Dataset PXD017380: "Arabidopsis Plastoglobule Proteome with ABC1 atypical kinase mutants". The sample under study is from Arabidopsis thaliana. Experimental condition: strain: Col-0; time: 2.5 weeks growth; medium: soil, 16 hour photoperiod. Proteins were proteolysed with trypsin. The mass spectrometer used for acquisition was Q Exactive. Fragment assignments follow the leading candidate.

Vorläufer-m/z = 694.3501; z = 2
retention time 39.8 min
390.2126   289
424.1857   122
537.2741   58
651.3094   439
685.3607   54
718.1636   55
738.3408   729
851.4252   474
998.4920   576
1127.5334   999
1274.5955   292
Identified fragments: 1127.5334: y9, 738.3408: y6, 998.4920: y8, 851.4252: y7, 651.3094: y5, 1274.5955: y10, 424.1857: internal FEF, 537.2741: b4
Interpretation: IFEFLSP(+15.99)EFSR
P(correct): 0.70
Observed mass: 1386.686 Da